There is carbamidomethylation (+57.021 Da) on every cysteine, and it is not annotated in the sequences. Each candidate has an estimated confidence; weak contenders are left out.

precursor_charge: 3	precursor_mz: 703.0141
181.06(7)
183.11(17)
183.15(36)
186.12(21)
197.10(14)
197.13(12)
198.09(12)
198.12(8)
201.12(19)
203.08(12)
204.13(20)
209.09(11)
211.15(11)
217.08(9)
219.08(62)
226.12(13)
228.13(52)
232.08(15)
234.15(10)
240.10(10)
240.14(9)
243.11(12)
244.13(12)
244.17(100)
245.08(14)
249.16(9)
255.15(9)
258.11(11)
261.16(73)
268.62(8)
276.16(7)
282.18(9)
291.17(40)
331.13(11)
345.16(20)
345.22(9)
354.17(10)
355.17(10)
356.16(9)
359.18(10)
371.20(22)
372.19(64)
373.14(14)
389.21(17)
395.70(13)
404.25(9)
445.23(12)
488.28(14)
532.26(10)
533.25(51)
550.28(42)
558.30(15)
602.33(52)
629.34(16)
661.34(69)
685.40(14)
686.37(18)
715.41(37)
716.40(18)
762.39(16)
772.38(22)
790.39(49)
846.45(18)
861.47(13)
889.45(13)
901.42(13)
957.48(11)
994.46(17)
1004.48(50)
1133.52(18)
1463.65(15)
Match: GRMSTKEVDEQMLNVQNK (confidence 99%)
Mods: none
Molecular formula: C85H147N27O31S2
Monoisotopic mass: 2106.0198 Da
Precursor error: +0.3 ppm
Intensity explained: 55%
Cleavages seen: 12 of 17
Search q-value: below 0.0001
Neutral mass: 2106.020 Da
Explained peaks: 197.10 is b2-NH3, 217.08 is int. DE-CO, 219.08 is int. MS, 228.13 is int. LN, 240.10 is int. EQ-H2O, 243.11 is int. QN, 244.13 is y2-NH3, 245.08 is int. DE, 258.11 is int. EQ, 261.16 is y2, 359.18 is int. MLN, 371.20 is y3-H2O, 372.19 is y3-NH3, 373.14 is int. DEQ, 389.21 is y3, 395.70 is b7^2, 445.23 is b8^2, 488.28 is y4, 533.25 is b5, 602.33 is y5, 661.34 is b6, 715.41 is y6, 762.39 is a7, 772.38 is b7-H2O, 790.39 is b7, 846.45 is y7, 889.45 is b8, 957.48 is y8-NH3, 1004.48 is b9, 1133.52 is b10

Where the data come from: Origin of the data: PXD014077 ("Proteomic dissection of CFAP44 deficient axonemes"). Sample species: Leishmania mexicana MHOM/GT/2001/U1103. Conditions of this sample: strain: MHOM/GT/2001/U1103 Cas9 T7; material: flagellar skeletons (axonemes) of promastigotes; genotype: parental (Cas9 T7); extract: detergent- and salt-insoluble flagellar skeleton fraction. The sample was digested using trypsin. Spectra were acquired by HCD fragmentation; the instrument was Q Exactive.